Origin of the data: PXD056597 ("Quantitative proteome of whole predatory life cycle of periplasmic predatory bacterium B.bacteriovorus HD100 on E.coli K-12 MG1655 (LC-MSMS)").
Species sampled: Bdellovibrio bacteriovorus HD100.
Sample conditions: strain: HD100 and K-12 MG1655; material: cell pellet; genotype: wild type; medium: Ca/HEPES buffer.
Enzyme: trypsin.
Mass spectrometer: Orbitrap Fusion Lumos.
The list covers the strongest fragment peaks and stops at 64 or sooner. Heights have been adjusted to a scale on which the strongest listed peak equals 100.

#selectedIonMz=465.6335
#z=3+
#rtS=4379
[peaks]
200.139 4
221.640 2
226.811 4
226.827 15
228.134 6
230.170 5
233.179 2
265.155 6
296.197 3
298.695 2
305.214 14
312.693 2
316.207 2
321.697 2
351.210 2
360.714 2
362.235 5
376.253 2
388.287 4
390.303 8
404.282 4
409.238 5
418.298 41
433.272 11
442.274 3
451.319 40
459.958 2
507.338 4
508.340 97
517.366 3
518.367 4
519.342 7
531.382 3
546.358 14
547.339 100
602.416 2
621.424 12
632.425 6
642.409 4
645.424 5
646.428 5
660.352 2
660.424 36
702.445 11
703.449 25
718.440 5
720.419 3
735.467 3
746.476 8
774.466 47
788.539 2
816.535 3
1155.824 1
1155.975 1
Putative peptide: [TMTpro]-IELNIGK[TMTpro] (tentative); [TMTpro]-LELNLGK[TMTpro] (speculative)
Labelled peaks under the best match:
- internal LN-CO, 200.14
- internal LN, 228.13
- intact tag, 305.21
- a1, 390.30
- b1, 418.30
- y1, 451.32
- precursor-NH3+++, 459.96
- y2, 508.34
- a2, 519.34
- b2, 547.34
- y3, 621.42
- a3, 632.43
- b3-H2O, 642.41
- b3, 660.42
- y4-NH3, 718.44
- y4, 735.47
- a4, 746.48
- b4, 774.47